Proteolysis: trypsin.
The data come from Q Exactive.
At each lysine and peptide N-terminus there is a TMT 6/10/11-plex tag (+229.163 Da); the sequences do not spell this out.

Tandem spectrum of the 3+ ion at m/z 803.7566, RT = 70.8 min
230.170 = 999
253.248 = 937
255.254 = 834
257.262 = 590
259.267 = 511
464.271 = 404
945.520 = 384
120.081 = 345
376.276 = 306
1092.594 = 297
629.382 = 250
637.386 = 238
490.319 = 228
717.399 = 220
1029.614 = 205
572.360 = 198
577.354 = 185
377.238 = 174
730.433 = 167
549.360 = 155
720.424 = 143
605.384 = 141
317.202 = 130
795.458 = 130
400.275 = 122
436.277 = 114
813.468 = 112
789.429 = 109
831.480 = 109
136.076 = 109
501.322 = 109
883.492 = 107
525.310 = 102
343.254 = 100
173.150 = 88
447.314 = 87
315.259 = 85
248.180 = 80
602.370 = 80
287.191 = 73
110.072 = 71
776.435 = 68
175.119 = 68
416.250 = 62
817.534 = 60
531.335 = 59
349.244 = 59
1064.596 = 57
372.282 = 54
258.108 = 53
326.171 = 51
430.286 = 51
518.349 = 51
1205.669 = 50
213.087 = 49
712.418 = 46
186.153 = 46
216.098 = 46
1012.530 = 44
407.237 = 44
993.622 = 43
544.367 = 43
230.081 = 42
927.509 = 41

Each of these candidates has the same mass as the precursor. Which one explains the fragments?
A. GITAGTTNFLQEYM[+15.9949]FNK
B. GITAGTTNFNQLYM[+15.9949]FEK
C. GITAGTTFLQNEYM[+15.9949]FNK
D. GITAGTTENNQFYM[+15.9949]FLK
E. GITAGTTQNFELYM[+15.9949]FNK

Choice A, GITAGTTNFLQEYM[+15.9949]FNK. Matches (b and y ions) = 13 for A, 10 for B, 10 for C, 8 for D and 10 for E.

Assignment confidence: very strong
Peak assignments:
376.276 → y1
490.319 → y2
637.386 → y3
287.191 → b1
400.275 → b2
501.322 → b3
572.360 → b4
629.382 → b5
730.433 → b6
831.480 → b7
945.520 → b8
1092.594 → b9
1205.669 → b10
720.424 → y4-CH4SO
883.492 → y5-CH4SO
1012.530 → y6-CH4SO
712.418 → b6-H2O
813.468 → b7-H2O
927.509 → b8-H2O
372.282 → a2
544.367 → a4
1064.596 → a9
120.081 → immonium F
136.076 → immonium Y
230.170 → intact tag
Apparently also in the isolation window: SFIPDLVSAAK (2+), giving y2 447.314, b2 464.271, y3 518.349, b3 577.354, y4 605.384, b5 789.429, y6 817.534, y8 1029.614